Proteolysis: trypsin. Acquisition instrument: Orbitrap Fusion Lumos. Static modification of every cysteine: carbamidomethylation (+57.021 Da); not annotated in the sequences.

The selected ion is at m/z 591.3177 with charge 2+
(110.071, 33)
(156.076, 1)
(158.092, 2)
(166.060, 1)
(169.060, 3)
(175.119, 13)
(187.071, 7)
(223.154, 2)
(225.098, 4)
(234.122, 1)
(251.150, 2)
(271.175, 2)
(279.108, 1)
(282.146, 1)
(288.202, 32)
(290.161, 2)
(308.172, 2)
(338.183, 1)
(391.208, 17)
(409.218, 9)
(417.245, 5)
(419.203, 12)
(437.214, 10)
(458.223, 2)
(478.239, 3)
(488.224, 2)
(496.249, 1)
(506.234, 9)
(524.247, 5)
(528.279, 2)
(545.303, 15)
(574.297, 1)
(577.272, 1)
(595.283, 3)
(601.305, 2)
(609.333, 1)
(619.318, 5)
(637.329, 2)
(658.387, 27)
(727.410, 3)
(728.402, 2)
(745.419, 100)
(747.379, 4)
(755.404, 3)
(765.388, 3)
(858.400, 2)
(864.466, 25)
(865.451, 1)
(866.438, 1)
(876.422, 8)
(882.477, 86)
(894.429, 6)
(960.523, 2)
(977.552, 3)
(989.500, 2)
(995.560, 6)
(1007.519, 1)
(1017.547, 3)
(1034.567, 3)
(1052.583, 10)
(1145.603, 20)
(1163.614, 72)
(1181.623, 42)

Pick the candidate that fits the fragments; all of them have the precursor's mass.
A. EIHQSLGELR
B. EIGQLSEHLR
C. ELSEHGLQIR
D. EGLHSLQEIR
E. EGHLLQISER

Answer: D
Match counts for b and y ions: 8 for A, 6 for B, 5 for C, 16 for D and 7 for E.

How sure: very strong, 99%
Matched peaks:
  110.071 Imm-H
  158.092 y1-NH3
  169.060 b2-H2O
  175.119 y1
  187.071 b2
  223.154 int(LH-CO)
  225.098 int(HS)
  251.150 int(LH)
  271.175 y2-NH3
  282.146 b3-H2O
  288.202 y2
  308.172 int(GLH)
  338.183 int(LHS)
  409.218 a4
  417.245 y3
  419.203 b4-H2O
  437.214 b4
  458.223 int(SLQE)
  496.249 a5
  506.234 b5-H2O
  524.247 b5
  528.279 y4-NH3
  545.303 y4
  609.333 a6
  619.318 b6-H2O
  637.329 b6
  658.387 y5
  727.410 y6-H2O
  745.419 y6
  747.379 b7-H2O
  765.388 b7
  864.466 y7-H2O
  865.451 y7-NH3
  866.438 a8
  876.422 b8-H2O
  882.477 y7
  894.429 b8
  977.552 y8-H2O
  989.500 b9-H2O
  995.560 y8
  1007.519 b9
  1034.567 y9-H2O
  1052.583 y9
  1181.623 precursor